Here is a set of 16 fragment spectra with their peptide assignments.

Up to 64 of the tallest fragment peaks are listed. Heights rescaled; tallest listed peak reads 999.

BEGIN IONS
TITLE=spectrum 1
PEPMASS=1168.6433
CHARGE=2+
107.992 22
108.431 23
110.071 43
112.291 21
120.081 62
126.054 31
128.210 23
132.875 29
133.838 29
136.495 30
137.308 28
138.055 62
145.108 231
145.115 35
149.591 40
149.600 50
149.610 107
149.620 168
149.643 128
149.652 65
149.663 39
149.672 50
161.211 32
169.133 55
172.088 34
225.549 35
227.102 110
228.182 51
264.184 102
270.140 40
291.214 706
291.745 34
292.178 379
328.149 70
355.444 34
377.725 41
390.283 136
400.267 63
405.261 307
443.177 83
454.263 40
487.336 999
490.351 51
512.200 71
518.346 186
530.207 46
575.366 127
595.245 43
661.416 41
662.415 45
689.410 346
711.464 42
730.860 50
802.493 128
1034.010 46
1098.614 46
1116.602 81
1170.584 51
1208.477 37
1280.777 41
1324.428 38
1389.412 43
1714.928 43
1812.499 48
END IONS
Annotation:
291.214  y1 +K(+144.10)
390.283  y2 +V
487.336  y3 +P
292.178  b1 +(+144.10)-F
405.261  b2 +L
518.346  b3 +L
575.366  b4 +G
689.410  b5 +N
802.493  b6 +L
264.184  a1
490.351  a3
661.416  a5
227.102  PE internal
328.149  PET internal
443.177  PETD internal
530.207  PETDS internal
120.081  immonium F
145.108  intact tag
Ranked matches:
1) (+144.10)-FLLGNLTGFNPETDSVPVK(+144.10) - 0.99
Precursor error: +2.3 ppm | Intensity explained: 65% | Bonds covered: 9 of 18 | From protein: Isoleucine--tRNA ligase, mitochondrial (Iars2, Q8BIJ6) | Protein's organism: Mus musculus

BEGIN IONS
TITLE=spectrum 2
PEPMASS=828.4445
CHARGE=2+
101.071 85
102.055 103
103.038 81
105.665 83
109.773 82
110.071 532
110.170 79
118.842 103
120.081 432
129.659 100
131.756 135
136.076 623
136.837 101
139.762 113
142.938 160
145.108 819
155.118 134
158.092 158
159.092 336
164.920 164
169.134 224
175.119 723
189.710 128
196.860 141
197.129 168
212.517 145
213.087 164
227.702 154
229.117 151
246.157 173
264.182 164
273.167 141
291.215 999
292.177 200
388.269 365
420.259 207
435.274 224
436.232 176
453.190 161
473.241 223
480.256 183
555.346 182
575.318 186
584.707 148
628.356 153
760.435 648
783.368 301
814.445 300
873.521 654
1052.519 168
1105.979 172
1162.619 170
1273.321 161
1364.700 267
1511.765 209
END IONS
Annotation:
175.119  y1 +R
435.274  y3 +FI
760.435  y6 +PVE
873.521  y7 +I
1162.619  y10 +SSD
1364.700  y12 +TT
292.177  b1 +(+144.10)-F
783.368  b6
158.092  y1-NH3
264.182  a1
473.241  PVEF internal
102.055  immonium E
120.081  immonium F
145.108  intact tag
Ranked matches:
1) (+144.10)-FTTSSDIPVEFIR - 0.99
Precursor error: +3.4 ppm | Intensity explained: 38% | Bonds covered: 6 of 12 | From protein: Protein C3orf33 homolog (Q8BN57) | Protein's organism: Mus musculus

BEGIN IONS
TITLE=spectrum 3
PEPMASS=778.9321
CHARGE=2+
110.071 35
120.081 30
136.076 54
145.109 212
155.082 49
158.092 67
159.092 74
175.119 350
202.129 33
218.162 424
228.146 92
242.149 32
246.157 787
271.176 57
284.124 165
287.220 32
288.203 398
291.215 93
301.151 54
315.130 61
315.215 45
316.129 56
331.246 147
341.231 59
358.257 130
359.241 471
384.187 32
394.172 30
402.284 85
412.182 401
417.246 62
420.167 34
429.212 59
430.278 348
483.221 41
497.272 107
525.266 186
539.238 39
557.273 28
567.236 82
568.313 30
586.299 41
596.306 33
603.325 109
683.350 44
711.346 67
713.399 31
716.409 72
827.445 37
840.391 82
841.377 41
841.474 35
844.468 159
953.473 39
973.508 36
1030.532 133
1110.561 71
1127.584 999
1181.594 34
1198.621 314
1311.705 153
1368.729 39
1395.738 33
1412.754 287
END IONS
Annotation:
175.119  y1 +R
288.203  y2 +I
417.246  y3 +E
603.325  y4 +W
716.409  y5 +I
844.468  y6 +Q
973.508  y7 +E
1030.532  y8 +G
1127.584  y9 +P
1198.621  y10 +A
1311.705  y11 +I
246.157  b1 +(+144.10)-T
359.241  b2 +I
430.278  b3 +A
713.399  b6 +PGE
158.092  y1-NH3
271.176  y2-NH3
586.299  y4-NH3
827.445  y6-NH3
1110.561  y9-NH3
1181.594  y10-NH3
341.231  b2-H2O
218.162  a1
331.246  a2
402.284  a3
155.082  PG internal
242.149  QI internal
284.124  PGE internal
315.130  GEQ internal
316.129  WE internal
412.182  PGEQ internal
429.212  IWE internal
525.266  PGEQI internal
557.273  EQIW internal
711.346  PGEQIW internal
159.092  immonium W
145.109  intact tag
Ranked matches:
1) (+144.10)-TIAPGEQIWEIR - 0.99
Precursor error: +1.0 ppm | Intensity explained: 81% | Bonds covered: 11 of 11 | From protein: Polypeptide N-acetylgalactosaminyltransferase 3 (Galnt3, P70419) | Protein's organism: Mus musculus

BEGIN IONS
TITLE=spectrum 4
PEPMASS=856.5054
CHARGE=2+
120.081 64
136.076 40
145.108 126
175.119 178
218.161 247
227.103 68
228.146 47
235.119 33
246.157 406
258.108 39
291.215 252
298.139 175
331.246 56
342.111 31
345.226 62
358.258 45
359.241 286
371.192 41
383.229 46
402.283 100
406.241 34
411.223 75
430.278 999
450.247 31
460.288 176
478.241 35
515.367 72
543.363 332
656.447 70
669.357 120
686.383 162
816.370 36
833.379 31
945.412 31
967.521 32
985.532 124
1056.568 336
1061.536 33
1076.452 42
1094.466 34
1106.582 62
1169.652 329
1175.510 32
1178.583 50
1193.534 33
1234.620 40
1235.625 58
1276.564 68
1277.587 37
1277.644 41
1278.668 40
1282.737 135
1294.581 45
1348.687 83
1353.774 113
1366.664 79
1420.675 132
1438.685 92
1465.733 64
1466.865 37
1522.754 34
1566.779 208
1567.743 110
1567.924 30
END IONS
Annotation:
175.119  y1 +R
460.288  y4 +ALT
686.383  y6 +PE
985.532  y9 +EGI
1056.568  y10 +A
1169.652  y11 +I
1282.737  y12 +I
1353.774  y13 +A
1466.865  y14 +I
246.157  b1 +(+144.10)-T
359.241  b2 +I
430.278  b3 +A
543.363  b4 +I
656.447  b5 +I
669.357  y6-NH3
967.521  y9-H2O
218.161  a1
331.246  a2
402.283  a3
515.367  a4
227.103  PE internal
258.108  AEG internal
298.139  PEA internal
371.192  IAEG internal
411.223  IPEA internal
145.108  intact tag
Ranked matches:
1) (+144.10)-TIAIIAEGIPEALTR - 0.99
Precursor error: -2.3 ppm | Intensity explained: 68% | Bonds covered: 9 of 14 | From protein: ATP-citrate synthase (Acly, Q91V92) | Protein's organism: Mus musculus

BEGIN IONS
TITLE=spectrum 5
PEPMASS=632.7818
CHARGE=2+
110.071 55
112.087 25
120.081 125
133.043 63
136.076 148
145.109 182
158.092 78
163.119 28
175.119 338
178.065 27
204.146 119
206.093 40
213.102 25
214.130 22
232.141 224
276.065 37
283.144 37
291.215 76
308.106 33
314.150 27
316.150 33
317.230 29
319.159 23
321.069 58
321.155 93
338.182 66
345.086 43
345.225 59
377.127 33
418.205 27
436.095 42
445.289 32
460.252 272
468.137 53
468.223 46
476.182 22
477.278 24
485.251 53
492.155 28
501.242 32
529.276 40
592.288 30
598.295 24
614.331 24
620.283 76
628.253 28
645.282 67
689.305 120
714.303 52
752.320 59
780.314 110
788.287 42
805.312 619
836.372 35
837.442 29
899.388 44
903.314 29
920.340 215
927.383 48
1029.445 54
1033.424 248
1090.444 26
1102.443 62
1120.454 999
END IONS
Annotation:
175.119  y1 +R
338.182  y2 +Y
485.251  y3 +F
645.282  y4 +C(+57.02)
805.312  y5 +C(+57.02)
920.340  y6 +D
1033.424  y7 +L
232.141  b1 +(+144.10)-S
345.225  b2 +L
460.252  b3 +D
620.283  b4 +C(+57.02)
780.314  b5 +C(+57.02)
927.383  b6 +F
1090.444  b7 +Y
158.092  y1-NH3
321.155  y2-NH3
468.223  y3-NH3
628.253  y4-NH3
788.287  y5-NH3
903.314  y6-NH3
204.146  a1
317.230  a2
592.288  a4
752.320  a5
899.388  a6
276.065  DC(+57.02) internal
308.106  C(+57.02)F internal
321.069  C(+57.02)C(+57.02) internal
436.095  DC(+57.02)C(+57.02) internal
468.137  C(+57.02)C(+57.02)F internal
112.087  immonium R-NH3
120.081  immonium F
133.043  immonium C(cam)
136.076  immonium Y
145.109  intact tag
Ranked matches:
1) (+144.10)-SLDC(+57.02)C(+57.02)FYR - 0.99
Precursor error: -0.6 ppm | Intensity explained: 65% | Bonds covered: 7 of 7 | From protein: Testis-expressed protein 29 (Tex29, Q9DA77) | Protein's organism: Mus musculus

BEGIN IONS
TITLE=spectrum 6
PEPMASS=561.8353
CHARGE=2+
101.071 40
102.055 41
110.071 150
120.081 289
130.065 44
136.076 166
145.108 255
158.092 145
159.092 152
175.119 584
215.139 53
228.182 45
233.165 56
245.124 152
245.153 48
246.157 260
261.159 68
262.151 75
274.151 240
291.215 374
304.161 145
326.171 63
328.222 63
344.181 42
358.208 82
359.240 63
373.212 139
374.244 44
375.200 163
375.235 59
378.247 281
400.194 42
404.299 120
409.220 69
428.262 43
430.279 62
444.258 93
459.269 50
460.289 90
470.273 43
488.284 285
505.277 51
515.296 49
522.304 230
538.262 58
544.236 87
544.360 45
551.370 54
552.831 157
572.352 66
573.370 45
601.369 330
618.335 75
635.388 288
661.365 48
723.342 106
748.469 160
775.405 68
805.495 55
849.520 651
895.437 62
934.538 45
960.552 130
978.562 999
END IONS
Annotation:
175.119  y1 +R
262.151  y2 +S
375.235  y3 +L
522.304  y4 +F
635.388  y5 +L
748.469  y6 +L
849.520  y7 +T
274.151  b1 +(+144.10)-E
375.200  b2 +T
488.284  b3 +L
601.369  b4 +L
158.092  y1-NH3
245.124  y2-NH3
358.208  y3-NH3
505.277  y4-NH3
470.273  b3-H2O
246.157  a1
460.289  a3
573.370  a4
552.831  parent-H2O²⁺
215.139  TL internal
233.165  LF-CO internal
261.159  LF internal
328.222  TLL internal
374.244  LLF internal
102.055  immonium E
120.081  immonium F
145.108  intact tag
Ranked matches:
1) (+144.10)-ETLLFLSR - 0.99
Precursor error: -0.5 ppm | Intensity explained: 54% | Bonds covered: 7 of 7 | From protein: Coiled-coil domain-containing protein 81 (Ccdc81, Q9D5W4) | Protein's organism: Mus musculus

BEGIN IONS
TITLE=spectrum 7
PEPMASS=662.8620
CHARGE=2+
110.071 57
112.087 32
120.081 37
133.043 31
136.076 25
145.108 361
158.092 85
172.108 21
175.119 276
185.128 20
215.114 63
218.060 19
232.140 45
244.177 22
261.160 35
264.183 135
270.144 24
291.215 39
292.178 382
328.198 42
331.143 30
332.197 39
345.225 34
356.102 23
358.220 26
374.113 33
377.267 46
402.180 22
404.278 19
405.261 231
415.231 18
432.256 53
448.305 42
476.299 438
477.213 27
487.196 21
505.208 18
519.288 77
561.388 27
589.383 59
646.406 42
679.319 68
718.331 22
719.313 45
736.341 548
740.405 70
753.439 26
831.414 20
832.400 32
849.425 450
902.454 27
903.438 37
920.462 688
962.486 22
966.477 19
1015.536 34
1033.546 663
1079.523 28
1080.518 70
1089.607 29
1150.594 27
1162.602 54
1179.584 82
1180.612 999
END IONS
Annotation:
175.119  y1 +R
232.140  y2 +G
345.225  y3 +L
432.256  y4 +S
519.288  y5 +S
679.319  y6 +C(+57.02)
736.341  y7 +G
849.425  y8 +L
920.462  y9 +A
1033.546  y10 +L
292.178  b1 +(+144.10)-F
405.261  b2 +L
476.299  b3 +A
589.383  b4 +L
646.406  b5 +G
158.092  y1-NH3
215.114  y2-NH3
328.198  y3-NH3
415.231  y4-NH3
718.331  y7-H2O
719.313  y7-NH3
831.414  y8-H2O
832.400  y8-NH3
902.454  y9-H2O
903.438  y9-NH3
1015.536  y10-H2O
962.486  b8-H2O
264.183  a1
377.267  a2
448.305  a3
561.388  a4
185.128  LA internal
218.060  GC(+57.02) internal
331.143  LGC(+57.02) internal
402.180  ALGC(+57.02) internal
112.087  immonium R-NH3
120.081  immonium F
133.043  immonium C(cam)
145.108  intact tag
Ranked matches:
1) (+144.10)-FLALGC(+57.02)SSLGR - 0.99
Precursor error: +0.3 ppm | Intensity explained: 74% | Bonds covered: 10 of 10 | From protein: Ropporin-1-like protein (Ropn1l, Q9EQ00) | Protein's organism: Mus musculus

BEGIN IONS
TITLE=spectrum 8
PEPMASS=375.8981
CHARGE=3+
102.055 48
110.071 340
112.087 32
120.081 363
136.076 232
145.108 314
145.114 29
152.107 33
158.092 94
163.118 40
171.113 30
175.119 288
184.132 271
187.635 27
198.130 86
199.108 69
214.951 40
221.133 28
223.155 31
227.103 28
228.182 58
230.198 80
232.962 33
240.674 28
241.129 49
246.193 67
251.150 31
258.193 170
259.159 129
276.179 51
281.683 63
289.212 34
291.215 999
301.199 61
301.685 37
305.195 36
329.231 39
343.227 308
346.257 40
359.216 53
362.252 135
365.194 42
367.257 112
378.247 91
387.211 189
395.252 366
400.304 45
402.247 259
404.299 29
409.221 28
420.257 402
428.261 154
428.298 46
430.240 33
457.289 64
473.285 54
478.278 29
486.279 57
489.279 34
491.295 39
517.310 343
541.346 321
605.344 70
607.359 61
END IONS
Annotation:
291.215  y1 +K(+144.10)
420.257  y2 +E
517.310  y3 +P
259.159  y3²⁺
258.193  b1 +(+144.10)-L
395.252  b2 +H
198.130  b2²⁺
305.195  b4²⁺ +IT
402.247  y2-H2O
230.198  a1
367.257  a2
171.113  TP-CO internal
199.108  TP internal
223.155  HI-CO internal
227.103  PE internal
251.150  HI internal
102.055  immonium E
110.071  immonium H
145.108  intact tag
Ranked matches:
1) (+144.10)-LHITPEK(+144.10) - 0.90
Precursor error: -6.4 ppm | Intensity explained: 50% | Bonds covered: 5 of 6 | From protein: Phosphatidylinositol-3-phosphatase SAC1 (Sacm1l, Q9EP69) | Protein's organism: Mus musculus

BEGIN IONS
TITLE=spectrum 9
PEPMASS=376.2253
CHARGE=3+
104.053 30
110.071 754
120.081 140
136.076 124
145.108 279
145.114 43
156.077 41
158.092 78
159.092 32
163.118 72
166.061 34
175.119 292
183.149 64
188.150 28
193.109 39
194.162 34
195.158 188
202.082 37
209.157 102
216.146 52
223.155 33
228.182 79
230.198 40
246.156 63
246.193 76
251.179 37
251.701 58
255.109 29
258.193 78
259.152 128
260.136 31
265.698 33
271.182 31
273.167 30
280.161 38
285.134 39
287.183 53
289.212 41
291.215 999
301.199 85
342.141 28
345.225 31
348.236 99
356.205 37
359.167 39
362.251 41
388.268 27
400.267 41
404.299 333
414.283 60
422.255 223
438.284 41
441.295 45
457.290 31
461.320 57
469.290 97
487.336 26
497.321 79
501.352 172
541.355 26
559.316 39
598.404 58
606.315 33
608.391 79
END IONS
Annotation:
291.215  y1 +K(+144.10)
422.255  y2 +M
559.316  y3 +H
280.161  y3²⁺
259.152  b1 +(+144.10)-N
356.205  b2 +P
469.290  b3 +L
441.295  a3
104.053  immonium M
110.071  immonium H
145.108  intact tag
Ranked matches:
1) (+144.10)-NPLVHMK(+144.10) - 0.95
Precursor error: -2.8 ppm | Intensity explained: 43% | Bonds covered: 6 of 6 | From protein: Cilia- and flagella-associated protein 44 (Cfap44, E9Q5M6) | Protein's organism: Mus musculus

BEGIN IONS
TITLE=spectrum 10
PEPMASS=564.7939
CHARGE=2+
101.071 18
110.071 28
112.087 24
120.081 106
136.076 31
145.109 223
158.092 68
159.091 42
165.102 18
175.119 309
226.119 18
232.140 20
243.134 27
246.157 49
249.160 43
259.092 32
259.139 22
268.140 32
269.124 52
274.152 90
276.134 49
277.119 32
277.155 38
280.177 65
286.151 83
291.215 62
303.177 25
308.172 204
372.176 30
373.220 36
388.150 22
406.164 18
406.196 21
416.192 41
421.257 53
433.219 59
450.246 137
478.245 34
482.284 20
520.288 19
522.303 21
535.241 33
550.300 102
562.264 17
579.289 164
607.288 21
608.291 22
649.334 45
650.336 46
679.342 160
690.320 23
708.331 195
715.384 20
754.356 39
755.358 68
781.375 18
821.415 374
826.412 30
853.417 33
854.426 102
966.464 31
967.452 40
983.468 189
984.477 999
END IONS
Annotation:
175.119  y1 +R
303.177  y2 +Q
450.246  y3 +F
579.289  y4 +E
708.331  y5 +E
821.415  y6 +I
308.172  b1 +(+144.10)-Y
421.257  b2 +I
550.300  b3 +E
679.342  b4 +E
826.412  b5 +F
158.092  y1-NH3
286.151  y2-NH3
433.219  y3-NH3
562.264  y4-NH3
690.320  y5-H2O
280.177  a1
522.303  a3
243.134  IE internal
259.092  EE internal
276.134  FQ internal
277.119  EF internal
372.176  IEE internal
388.150  EEF-H2O internal
406.164  EEF internal
101.071  immonium Q
112.087  immonium R-NH3
120.081  immonium F
136.076  immonium Y
145.109  intact tag
Ranked matches:
1) (+144.10)-YIEEFQR - 0.99
Precursor error: -0.1 ppm | Intensity explained: 53% | Bonds covered: 6 of 6 | From protein: Meiosis-specific nuclear structural protein 1 (Mns1, Q61884) | Protein's organism: Mus musculus

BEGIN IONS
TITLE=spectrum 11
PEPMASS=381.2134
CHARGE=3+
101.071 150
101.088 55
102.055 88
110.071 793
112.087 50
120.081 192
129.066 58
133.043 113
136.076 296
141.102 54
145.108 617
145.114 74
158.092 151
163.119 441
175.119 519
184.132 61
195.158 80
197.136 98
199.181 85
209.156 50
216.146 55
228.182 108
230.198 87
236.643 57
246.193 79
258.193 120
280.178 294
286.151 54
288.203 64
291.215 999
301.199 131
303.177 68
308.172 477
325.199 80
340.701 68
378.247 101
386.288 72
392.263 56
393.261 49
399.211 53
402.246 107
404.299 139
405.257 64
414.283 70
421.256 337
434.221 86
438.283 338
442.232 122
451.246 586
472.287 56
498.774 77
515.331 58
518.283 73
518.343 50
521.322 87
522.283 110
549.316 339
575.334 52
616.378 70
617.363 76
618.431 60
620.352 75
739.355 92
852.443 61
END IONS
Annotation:
291.215  y1 +K(+144.10)
451.246  y2 +C(+57.02)
522.283  y3 +A
308.172  b1 +(+144.10)-Y
421.256  b2 +I
549.316  b3 +Q
620.352  b4 +A
434.221  y2-NH3
280.178  a1
393.261  a2
521.322  a3
101.071  immonium Q
133.043  immonium C(cam)
136.076  immonium Y
145.108  intact tag
Ranked matches:
1) (+144.10)-YIQAAC(+57.02)K(+144.10) - 0.99
Precursor error: -1.9 ppm | Intensity explained: 45% | Bonds covered: 6 of 6

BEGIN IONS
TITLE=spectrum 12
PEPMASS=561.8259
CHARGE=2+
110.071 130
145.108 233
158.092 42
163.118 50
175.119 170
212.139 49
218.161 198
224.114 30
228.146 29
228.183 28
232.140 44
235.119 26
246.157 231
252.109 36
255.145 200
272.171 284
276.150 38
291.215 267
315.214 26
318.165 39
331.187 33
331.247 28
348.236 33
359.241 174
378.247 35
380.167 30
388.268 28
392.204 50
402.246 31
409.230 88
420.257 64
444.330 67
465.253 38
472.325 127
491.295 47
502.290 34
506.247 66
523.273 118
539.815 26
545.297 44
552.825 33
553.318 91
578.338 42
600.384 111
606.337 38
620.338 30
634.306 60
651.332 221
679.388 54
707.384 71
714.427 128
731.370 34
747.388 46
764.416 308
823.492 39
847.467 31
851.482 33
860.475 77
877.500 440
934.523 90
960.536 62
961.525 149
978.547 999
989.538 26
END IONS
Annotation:
175.119  y1 +R
272.171  y2 +P
409.230  y3 +H
523.273  y4 +N
651.332  y5 +Q
764.416  y6 +L
877.500  y7 +L
246.157  b1 +(+144.10)-T
359.241  b2 +L
472.325  b3 +L
600.384  b4 +Q
714.427  b5 +N
851.482  b6 +H
158.092  y1-NH3
255.145  y2-NH3
392.204  y3-NH3
506.247  y4-NH3
634.306  y5-NH3
747.388  y6-NH3
860.475  y7-NH3
218.161  a1
331.247  a2
444.330  a3
823.492  a6
552.825  parent-H2O²⁺
553.318  parent-NH3²⁺
224.114  NH-CO internal
235.119  HP internal
252.109  NH internal
380.167  QNH internal
110.071  immonium H
145.108  intact tag
Ranked matches:
1) (+144.10)-TLLQNHPR - 0.99
Precursor error: -4.9 ppm | Intensity explained: 60% | Bonds covered: 7 of 7 | From protein: Carnitine O-acetyltransferase (Crat, P47934) | Protein's organism: Mus musculus

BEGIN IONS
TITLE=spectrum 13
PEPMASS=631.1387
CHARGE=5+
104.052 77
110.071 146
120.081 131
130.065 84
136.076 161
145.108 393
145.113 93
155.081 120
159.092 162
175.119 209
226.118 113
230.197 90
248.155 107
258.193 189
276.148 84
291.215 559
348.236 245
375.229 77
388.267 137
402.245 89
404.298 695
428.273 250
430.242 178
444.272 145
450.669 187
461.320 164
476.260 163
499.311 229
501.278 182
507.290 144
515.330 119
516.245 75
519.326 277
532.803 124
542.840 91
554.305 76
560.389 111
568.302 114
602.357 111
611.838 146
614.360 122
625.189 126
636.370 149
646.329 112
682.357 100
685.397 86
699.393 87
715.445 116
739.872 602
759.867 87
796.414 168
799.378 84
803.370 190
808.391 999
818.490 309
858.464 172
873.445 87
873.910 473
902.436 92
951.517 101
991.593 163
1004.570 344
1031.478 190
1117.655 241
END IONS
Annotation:
291.215  y1 +K(+144.10)
428.273  y2 +H
499.311  y3 +A
636.370  y4 +H
375.229  y5²⁺ +L
951.517  y7 +SD
476.260  y7²⁺
532.803  y8²⁺ +L
611.838  y10²⁺ +SA
430.242  b3 +(+144.10)-VAD
501.278  b4 +A
614.360  b5 +L
685.397  b6 +A
568.302  b11²⁺
682.357  b13²⁺ +LD
739.872  b14²⁺ +D
796.414  b15²⁺ +L
873.445  b17²⁺ +PG
402.245  a3
226.118  PGA internal
110.071  immonium H
145.108  intact tag
Ranked matches:
1) (+144.10)-VADALANAAGHLDDLPGALSALSDLHAHK(+144.10) - 0.99
Precursor error: -3.0 ppm | Intensity explained: 35% | Bonds covered: 17 of 28

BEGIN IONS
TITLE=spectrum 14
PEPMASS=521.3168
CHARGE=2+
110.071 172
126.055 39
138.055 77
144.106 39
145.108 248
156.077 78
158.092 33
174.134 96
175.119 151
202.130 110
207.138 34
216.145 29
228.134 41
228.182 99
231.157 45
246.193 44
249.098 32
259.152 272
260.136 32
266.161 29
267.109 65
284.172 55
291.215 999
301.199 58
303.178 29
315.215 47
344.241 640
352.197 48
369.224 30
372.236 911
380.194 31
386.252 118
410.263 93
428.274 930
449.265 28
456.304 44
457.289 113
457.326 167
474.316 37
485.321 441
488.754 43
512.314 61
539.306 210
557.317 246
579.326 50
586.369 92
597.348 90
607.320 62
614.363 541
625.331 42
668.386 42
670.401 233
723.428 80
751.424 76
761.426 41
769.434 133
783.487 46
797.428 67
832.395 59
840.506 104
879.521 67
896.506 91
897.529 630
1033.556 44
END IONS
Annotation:
291.215  y1 +K(+144.10)
428.274  y2 +H
557.317  y3 +E
670.401  y4 +L
783.487  y5 +L
840.506  y6 +G
202.130  b1 +(+144.10)-G
259.152  b2 +G
372.236  b3 +L
485.321  b4 +L
614.363  b5 +E
751.424  b6 +H
410.263  y2-H2O
539.306  y3-H2O
174.134  a1
231.157  a2
344.241  a3
457.326  a4
586.369  a5
723.428  a6
512.314  parent-H2O²⁺
249.098  EH-H2O internal
267.109  EH internal
380.194  LEH internal
110.071  immonium H
145.108  intact tag
Ranked matches:
1) (+144.10)-GGLLEHK(+144.10) - 0.99
Precursor error: -3.0 ppm | Intensity explained: 71% | Bonds covered: 6 of 6

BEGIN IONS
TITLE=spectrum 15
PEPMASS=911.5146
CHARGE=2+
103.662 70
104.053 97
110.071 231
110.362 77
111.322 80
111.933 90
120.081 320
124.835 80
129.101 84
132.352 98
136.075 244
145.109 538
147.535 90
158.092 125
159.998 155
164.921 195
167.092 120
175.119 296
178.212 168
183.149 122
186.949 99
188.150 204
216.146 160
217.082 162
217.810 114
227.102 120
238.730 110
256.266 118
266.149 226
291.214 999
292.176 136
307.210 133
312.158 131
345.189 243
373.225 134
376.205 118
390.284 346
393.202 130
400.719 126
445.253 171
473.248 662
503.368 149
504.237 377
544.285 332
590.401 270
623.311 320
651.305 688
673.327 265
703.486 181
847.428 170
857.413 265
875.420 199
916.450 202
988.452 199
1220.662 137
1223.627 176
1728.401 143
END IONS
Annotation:
291.214  y1 +K(+144.10)
390.284  y2 +V
503.368  y3 +L
590.401  y4 +S
703.486  y5 +L
216.146  b1 +(+144.10)-A
345.189  b2 +E
473.248  b3 +Q
544.285  b4 +A
673.327  b5 +E
875.420  b7 +TT
857.413  b7-H2O
988.452  b8-H2O
188.150  a1
445.253  a3
847.428  a7
104.053  immonium M
145.109  intact tag
Ranked matches:
1) (+144.10)-AEQAETTMLLSLVK(+144.10) - 0.99
Precursor error: -0.8 ppm | Intensity explained: 45% | Bonds covered: 11 of 13 | From protein: Coiled-coil domain-containing protein 63 (Ccdc63, Q8CDV6) | Protein's organism: Mus musculus

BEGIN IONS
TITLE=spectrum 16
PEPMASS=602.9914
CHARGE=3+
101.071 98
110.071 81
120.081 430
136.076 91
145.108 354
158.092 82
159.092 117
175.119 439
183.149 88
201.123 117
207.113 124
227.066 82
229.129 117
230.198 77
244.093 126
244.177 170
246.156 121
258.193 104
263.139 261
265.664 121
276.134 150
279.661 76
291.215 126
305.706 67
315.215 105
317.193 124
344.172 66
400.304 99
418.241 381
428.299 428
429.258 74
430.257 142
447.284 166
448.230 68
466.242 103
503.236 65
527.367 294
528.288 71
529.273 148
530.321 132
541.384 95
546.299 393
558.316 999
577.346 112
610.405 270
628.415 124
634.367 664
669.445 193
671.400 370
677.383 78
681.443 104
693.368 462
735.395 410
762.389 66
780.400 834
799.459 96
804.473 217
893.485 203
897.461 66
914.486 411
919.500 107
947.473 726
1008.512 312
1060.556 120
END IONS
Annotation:
175.119  y1 +R
246.156  y2 +A
317.193  y3 +A
418.241  y4 +T
546.299  y5 +Q
693.368  y6 +F
780.400  y7 +S
893.485  y8 +L
1008.512  y9 +D
244.177  b1 +(+144.10)-V
430.257  b2 +W
558.316  b3 +Q
671.400  b4 +L
799.459  b5 +Q
914.486  b6 +D
158.092  y1-NH3
229.129  y2-NH3
528.288  y5-H2O
529.273  y5-NH3
762.389  y7-H2O
897.461  b6-NH3
530.321  a3
201.123  LS internal
244.093  QD internal
276.134  FQ internal
101.071  immonium Q
120.081  immonium F
159.092  immonium W
145.108  intact tag
Ranked matches:
1) (+144.10)-VWQLQDLSFQTAAR - 0.99
Precursor error: -1.2 ppm | Intensity explained: 56% | Bonds covered: 13 of 13 | From protein: UDP-glucose:glycoprotein glucosyltransferase 1 (Uggt1, Q6P5E4) | Protein's organism: Mus musculus

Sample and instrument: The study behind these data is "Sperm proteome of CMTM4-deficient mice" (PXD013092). Taxonomy: Mus musculus. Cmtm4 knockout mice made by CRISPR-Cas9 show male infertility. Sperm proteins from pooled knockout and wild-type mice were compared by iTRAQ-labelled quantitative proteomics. Experimental condition: material: sperm; itraq mix: Cmtm4 knockout and wild type. Protein digestion was performed with trypsin. The data come from Q Exactive.